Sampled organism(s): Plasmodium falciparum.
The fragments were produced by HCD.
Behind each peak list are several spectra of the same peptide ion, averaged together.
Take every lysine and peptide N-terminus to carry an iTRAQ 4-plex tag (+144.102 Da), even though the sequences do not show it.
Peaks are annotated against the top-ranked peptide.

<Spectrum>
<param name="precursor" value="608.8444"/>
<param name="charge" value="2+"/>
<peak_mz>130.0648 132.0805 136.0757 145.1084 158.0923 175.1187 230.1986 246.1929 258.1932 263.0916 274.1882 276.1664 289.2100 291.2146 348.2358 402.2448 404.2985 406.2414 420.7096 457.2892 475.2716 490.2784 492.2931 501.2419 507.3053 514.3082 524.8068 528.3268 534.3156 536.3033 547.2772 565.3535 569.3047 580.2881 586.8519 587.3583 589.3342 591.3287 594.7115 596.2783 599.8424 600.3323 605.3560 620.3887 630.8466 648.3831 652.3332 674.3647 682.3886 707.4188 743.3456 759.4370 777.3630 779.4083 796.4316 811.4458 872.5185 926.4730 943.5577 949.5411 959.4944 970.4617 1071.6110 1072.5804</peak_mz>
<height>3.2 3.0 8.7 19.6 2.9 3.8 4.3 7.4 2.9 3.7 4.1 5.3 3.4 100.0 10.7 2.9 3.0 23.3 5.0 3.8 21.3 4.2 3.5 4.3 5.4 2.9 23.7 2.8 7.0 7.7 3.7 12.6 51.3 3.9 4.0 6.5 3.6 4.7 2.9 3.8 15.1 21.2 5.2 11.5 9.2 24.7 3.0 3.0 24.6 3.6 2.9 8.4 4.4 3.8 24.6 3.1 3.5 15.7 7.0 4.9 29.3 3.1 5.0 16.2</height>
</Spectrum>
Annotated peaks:
291.2146	y(1) +K
406.2414	y(2) +D
569.3047	y(3) +Y
682.3886	y(4) +L
796.4316	y(5) +N
959.4944	y(6) +Y
258.1932	b(1) +L
648.3831	b(4) +YNL
811.4458	b(5) +Y
926.4730	b(6) +D
274.1882	y(1)-NH3
779.4083	y(5)-NH3
230.1986	a(1)
507.3053	a(3)
620.3887	a(4)
599.8424	precursor-H2O++
600.3323	precursor-NH3++
136.0757	imm(Y)
145.1084	whole tag
Best hit: LYNLYDK - 0.99
Modifications: only the fixed ones; Molecular formula: C52[13C]6H89N11[15N]2O15; Calculated mass: 1215.6743 Da; Backbone bonds with an ion: 6 of 6